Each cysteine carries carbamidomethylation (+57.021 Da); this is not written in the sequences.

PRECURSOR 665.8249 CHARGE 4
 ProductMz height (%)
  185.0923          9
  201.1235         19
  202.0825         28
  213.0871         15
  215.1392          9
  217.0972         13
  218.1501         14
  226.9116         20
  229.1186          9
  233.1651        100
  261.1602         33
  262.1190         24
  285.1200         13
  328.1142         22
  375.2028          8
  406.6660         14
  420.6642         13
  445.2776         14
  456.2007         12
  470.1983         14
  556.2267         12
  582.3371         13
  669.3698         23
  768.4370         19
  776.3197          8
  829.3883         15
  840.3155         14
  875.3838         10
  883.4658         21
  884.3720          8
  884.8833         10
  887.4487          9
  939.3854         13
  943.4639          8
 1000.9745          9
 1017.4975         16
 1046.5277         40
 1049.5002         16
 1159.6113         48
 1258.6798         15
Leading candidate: VFNTTPDDLDM[+15.9949]HVIYDVSHNIAK [secure, 99%]
Mods: oxidation on M11
Theoretical neutral mass: 2659.2588 Da
Mass error: +4.4 ppm
Explained intensity: 42%
Neutral mass: 2659.270 Da
Order not fixed by the main ion series: V1-T5, D8-H12, N20-I21, A22-K23
Identified fragments:
201.1235: y2-NH3+
218.1501: y2+
328.1142: internal PDD
445.2776: y4+
556.2267: internal PDDLD
582.3371: y5+
669.3698: y6+
768.4370: y7+
883.4658: y8+
943.4639: y16++
1000.9745: y17++
1017.4975: y18-CH4SO++
1046.5277: y9+
1049.5002: y18++
1159.6113: y10+
1258.6798: y11+

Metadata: For digestion, trypsin was used. How were the spectra acquired? On Orbitrap Exploris 480, using HCD.